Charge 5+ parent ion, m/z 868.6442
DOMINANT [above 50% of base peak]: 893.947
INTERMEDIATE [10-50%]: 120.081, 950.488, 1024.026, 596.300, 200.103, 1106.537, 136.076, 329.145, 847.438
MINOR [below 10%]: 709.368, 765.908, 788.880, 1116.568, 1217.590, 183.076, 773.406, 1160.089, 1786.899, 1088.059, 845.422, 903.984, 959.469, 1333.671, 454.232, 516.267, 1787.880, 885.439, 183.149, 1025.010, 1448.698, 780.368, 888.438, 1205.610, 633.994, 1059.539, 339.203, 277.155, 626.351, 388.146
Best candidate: AQEIALINH[Carbamidomethyl]LPC[Carbamidomethyl]IYLVDSGGAFLPLQDQVFADKEHFGR, probability 0.70
Fragment assignments: 120.081 (immonium F), 136.076 (immonium Y), 183.076 (b2-NH3), 200.103 (b2), 277.155 (int IY), 329.145 (b3), 339.203 (int PLQ), 454.232 (int PLQD), 516.267 (y4), 596.300 (y15³⁺), 626.351 (b6), 633.994 (y16³⁺), 709.368 (b12²⁺), 765.908 (b13²⁺), 773.406 (y6), 780.368 (y13-NH3²⁺), 788.880 (y13²⁺), 845.422 (y14²⁺), 847.438 (b14²⁺), 885.439 (y15-NH3²⁺), 888.438 (y7), 893.947 (y15²⁺), 903.984 (b15²⁺), 950.488 (y16²⁺), 959.469 (y8), 1024.026 (y17²⁺), 1059.539 (y18²⁺), 1088.059 (y19²⁺), 1106.537 (y9), 1116.568 (y20²⁺), 1160.089 (y21²⁺), 1205.610 (y10), 1217.590 (y22²⁺), 1333.671 (y11), 1448.698 (y12), 1786.899 (y15)

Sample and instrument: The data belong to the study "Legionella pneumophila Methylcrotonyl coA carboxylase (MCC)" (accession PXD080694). The study covers Legionella pneumophila subsp. pneumophila and Legionella pneumophila subsp. pneumophila str. Philadelphia 1. Conditions of this sample: strain: Philadelphia 1 (ATCC 33152); extract: StrepXT affinity purification, SDS-PAGE gel band. Protease: trypsin. The data come from Orbitrap Exploris 240.